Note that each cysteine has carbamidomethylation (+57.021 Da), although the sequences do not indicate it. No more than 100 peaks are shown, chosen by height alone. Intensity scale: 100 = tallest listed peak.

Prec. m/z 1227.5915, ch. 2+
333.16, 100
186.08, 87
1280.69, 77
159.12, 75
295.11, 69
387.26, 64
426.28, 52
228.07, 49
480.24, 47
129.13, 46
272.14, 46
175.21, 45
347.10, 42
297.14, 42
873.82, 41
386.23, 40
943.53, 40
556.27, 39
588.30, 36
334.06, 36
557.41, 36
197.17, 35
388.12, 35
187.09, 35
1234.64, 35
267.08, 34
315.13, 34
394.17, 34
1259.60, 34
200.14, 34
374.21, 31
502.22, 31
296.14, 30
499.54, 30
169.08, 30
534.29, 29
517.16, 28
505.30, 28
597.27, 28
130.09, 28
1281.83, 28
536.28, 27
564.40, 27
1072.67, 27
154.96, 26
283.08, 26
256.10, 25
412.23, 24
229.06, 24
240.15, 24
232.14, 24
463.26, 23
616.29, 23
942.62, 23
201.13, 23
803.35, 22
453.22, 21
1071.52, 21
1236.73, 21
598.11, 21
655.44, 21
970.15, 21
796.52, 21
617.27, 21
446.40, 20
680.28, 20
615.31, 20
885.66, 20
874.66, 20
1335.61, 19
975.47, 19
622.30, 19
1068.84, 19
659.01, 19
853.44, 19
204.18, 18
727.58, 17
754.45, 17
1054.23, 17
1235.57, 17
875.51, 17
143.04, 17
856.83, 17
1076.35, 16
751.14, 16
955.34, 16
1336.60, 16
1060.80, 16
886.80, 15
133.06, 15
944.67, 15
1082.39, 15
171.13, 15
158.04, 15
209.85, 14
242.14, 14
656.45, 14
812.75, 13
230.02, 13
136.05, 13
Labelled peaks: y1 +R 175.21, y2 +P 272.14, y3 +N 386.23, y5 +GI 556.27, y6 +V 655.44, y7 +V 754.45, y9 +GM 942.62, y10 +E 1071.52, y11 +Y 1234.64, y12 +T 1335.61, b2 +GQ 186.08, b3 +F 333.16, b4 +F 480.24, b2-NH3 169.08, b3-H2O 315.13, b4-NH3 463.26, a6 680.28, a2 or y1-NH3 158.04, Y immonium 136.05, y11 13C 1235.57, y12 13C 1336.60
Best hit: GQFFVEPGQETYEGMVVGINPR (high)
PTMs: none
Intensity explained: 25%
Precursor neutral mass: 2453.168 Da
Residues whose order the peaks leave open: G1-Q2, V5-E10, G14-M15, G18-I19

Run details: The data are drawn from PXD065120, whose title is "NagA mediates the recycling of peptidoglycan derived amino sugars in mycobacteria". Taxon: Mycolicibacterium smegmatis. Sample details: material: whole cells; medium: Middlebrook 7H9; time: mid-exponential phase (OD600 0.8); genotype: nagA deletion mutant. Proteins were digested with trypsin. MS used: Orbitrap Fusion. Expect fragment mass errors of up to 0.5 m/z.